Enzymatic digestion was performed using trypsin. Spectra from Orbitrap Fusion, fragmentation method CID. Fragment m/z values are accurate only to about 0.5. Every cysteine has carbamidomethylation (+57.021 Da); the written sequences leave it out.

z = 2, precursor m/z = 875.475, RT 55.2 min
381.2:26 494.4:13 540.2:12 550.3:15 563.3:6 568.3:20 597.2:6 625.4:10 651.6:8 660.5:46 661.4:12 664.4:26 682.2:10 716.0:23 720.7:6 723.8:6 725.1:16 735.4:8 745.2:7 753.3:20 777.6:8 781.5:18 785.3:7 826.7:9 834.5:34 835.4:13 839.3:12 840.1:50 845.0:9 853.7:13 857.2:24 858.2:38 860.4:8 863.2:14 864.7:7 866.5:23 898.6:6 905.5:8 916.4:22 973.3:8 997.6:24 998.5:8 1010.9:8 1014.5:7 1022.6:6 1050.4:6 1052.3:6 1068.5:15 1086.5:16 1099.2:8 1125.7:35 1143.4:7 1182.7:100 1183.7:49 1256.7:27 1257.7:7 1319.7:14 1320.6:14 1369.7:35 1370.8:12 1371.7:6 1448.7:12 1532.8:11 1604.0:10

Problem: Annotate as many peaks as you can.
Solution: 381.2: y3 | 494.4: y4 | 664.4: y6 | 777.6: y7 | 834.5: y8 | 997.6: y9 | 1125.7: y11 | 1182.7: y12 | 1319.7: y13 | 660.5: y13(2+) | 1448.7: y14 | 725.1: y14(2+) | 781.5: y15(2+) | 568.3: b5 | 625.4: b6 | 682.2: b7 | 753.3: b8 | 916.4: b9 | 973.3: b10 | 1086.5: b11 | 1143.4: b12 | 1256.7: b13 | 1369.7: b14 | 1532.8: b15 | 716.0: y14-18(2+) | 550.3: b5-18 | 735.4: b8-18 | 540.2: a5 | 597.2: a6 | 1068.5: y10 or b11-18 | 866.5: precursor-18(2+) | 835.4: y8 iso1 | 998.5: y9 iso1 | 1183.7: y12 iso1 | 1257.7: b13 iso1 | 1320.6: y13 iso1 | 1370.8: b14 iso1

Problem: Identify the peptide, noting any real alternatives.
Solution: TSIEHGGAYGLGLIYAK
P(correct): 99%
Alternatives: -